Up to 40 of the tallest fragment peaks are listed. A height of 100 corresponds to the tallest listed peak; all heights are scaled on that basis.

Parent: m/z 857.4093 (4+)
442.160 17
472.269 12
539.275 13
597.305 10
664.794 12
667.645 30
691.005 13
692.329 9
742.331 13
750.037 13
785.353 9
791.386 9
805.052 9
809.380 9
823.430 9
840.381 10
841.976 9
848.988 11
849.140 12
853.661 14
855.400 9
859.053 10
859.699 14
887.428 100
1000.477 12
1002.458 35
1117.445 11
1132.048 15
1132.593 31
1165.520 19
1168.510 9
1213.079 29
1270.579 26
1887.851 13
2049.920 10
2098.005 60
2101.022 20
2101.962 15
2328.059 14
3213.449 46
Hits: {"VITNFNSAHDTDRNLSVDVYYDPM[Oxidation]GNPLDK": "60%"}
Precursor neutral mass: 3425.608 Da
Marked peaks: 472.269 (y4) | 887.428 (y8) | 1002.458 (y9) | 1165.520 (y10) | 664.794 (y11++) | 2328.059 (y20) | 1000.477 (b18++) | 1213.079 (b21++) | 1270.579 (b22++) | 823.430 (y8-CH4SO) | 442.160 (internal-YYD)

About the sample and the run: In terms of species, the sample is from Homo sapiens. Experimental condition: material: esophageal biopsy. The peptides come from proteins digested with trypsin. The mass spectrometer used for acquisition was timsTOF Pro 2.